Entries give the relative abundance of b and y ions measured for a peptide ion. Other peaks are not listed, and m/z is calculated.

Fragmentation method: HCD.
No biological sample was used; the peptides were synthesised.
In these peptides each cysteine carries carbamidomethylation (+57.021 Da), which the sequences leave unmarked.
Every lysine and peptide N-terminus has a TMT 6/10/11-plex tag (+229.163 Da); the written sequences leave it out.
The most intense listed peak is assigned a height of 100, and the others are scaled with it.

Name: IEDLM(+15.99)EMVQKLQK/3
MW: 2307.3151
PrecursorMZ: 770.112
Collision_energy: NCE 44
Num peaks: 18
343.2543 39 b1
376.2757 42 y1
472.2969 28 b2
487.8418 4 y4²⁺
504.3343 29 y2
551.8711 5 y5²⁺
587.3238 100 b3
601.4053 6 y6²⁺
617.4184 26 y3
666.9255 4 y7²⁺
700.4079 37 b4
731.4468 4 y8²⁺
974.6763 9 y4
976.4858 5 b6
1102.7349 7 y5
1201.8032 4 y6
1332.8438 2 y7
1933.0538 2 b12

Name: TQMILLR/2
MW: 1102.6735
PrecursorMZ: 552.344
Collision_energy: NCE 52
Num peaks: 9
175.1190 100 y1
288.2030 11 y2
331.2179 31 b1
401.2871 6 y3
459.2765 99 b2
590.3170 53 b3
645.4116 2 y5
703.4010 10 b4
773.4702 2 y6

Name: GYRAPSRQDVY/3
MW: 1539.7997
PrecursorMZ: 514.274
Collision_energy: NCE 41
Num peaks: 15
182.0812 64 y1
287.1917 32 b1
303.6817 100 b3²⁺
339.2003 24 b4²⁺
387.7266 8 b5²⁺
431.2426 40 b6²⁺
450.2550 72 b2
509.2932 68 b7²⁺
546.2833 8 y9²⁺
573.3225 12 b8²⁺
630.8359 12 b9²⁺
767.3682 16 y6
861.4780 8 b6
864.4210 72 y7
935.4581 36 y8

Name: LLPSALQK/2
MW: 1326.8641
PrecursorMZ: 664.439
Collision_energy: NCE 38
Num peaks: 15
343.2543 100 b1
376.2757 33 y1
436.7738 6 y6²⁺
456.3383 72 b2
493.3158 2 y7²⁺
504.3343 22 y2
617.4184 13 y3
640.4232 5 b4
688.4555 8 y4
711.4603 9 b5
775.4875 8 y5
824.5443 6 b6
872.5403 73 y6
952.6029 4 b7
985.6243 18 y7

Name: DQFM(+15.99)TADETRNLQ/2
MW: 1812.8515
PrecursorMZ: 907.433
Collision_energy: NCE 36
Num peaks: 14
345.1971 22 b1
473.2557 14 b2
530.3045 4 y4
620.3242 10 b3
631.3522 17 y5
760.3948 21 y6
767.3596 2 b4
868.4072 1 b5
875.4218 100 y7
939.4443 1 b6
946.4589 10 y8
1047.5065 5 y9
1054.4713 2 b7
1183.5139 1 b8